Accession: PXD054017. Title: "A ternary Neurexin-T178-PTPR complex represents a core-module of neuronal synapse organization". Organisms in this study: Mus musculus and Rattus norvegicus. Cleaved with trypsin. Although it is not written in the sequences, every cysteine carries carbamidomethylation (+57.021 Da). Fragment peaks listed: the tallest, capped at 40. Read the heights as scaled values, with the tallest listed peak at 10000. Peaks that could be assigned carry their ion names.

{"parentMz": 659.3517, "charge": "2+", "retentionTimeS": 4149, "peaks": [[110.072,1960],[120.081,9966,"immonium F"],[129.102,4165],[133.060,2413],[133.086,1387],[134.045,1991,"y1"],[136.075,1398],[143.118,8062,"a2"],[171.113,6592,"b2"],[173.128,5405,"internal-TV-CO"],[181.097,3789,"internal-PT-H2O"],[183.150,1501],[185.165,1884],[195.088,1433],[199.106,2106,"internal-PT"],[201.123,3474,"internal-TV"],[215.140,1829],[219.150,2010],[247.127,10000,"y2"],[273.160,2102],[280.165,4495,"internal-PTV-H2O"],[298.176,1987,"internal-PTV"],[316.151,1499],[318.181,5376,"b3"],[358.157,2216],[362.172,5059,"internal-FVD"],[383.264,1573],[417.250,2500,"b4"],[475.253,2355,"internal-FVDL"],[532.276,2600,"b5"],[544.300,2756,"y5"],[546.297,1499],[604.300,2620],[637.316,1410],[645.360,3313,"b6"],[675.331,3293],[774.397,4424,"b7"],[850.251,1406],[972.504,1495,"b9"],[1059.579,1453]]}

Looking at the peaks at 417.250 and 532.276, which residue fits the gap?
Observed difference: 115.026. Matching residue: aspartate (D). Residue mass: 115.027.

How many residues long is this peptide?
12 amino acid residues.

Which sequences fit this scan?
AVFVDLEPTVID (confidence 0.99)